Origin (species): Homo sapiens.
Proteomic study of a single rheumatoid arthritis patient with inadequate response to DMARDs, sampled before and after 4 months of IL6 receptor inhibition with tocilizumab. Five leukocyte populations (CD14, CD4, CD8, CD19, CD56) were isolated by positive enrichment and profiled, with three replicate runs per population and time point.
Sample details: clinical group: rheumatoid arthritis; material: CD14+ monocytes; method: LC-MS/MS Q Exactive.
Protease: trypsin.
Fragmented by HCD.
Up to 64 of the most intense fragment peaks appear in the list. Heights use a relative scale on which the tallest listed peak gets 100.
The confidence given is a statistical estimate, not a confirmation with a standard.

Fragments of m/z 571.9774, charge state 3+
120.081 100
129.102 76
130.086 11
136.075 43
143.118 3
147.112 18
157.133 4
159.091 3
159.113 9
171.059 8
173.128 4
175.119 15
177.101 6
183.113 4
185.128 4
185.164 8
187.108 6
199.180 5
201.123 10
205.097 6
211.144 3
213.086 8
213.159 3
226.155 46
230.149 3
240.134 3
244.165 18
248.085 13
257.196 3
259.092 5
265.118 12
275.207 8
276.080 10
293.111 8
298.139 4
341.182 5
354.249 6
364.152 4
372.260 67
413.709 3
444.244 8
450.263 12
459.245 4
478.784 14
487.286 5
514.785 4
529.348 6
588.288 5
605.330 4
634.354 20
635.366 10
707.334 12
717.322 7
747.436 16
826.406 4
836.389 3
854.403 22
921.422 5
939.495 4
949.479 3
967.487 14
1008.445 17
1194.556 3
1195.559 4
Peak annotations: 120.081 [F immonium] | 129.102 [y1-18] | 130.086 [y1-17] | 147.112 [y1] | 177.101 [a2] | 205.097 [b2] | 213.086 [internal-DP] | 226.155 [internal-PK] | 230.149 [internal-TK] | 257.196 [y2-18] | 275.207 [y2] | 341.182 [internal-DPK] | 354.249 [y3-18] | 364.152 [internal-TDF] | 372.260 [y3] | 487.286 [y4] | 634.354 [y5] | 707.334 [b7] | 747.436 [y6] | 826.406 [a8] | 836.389 [b8-18] | 854.403 [b8] | 939.495 [a9] | 949.479 [b9-18] | 967.487 [b9]
Peptide matches:
- FGGTKTDFLIFDPKK (99%)
PTMs: none
Precursor mass error: -2.0 ppm
Explained intensity: 60%
Source protein: Heparanase (HPSE, Q9Y251)
Location: 94-108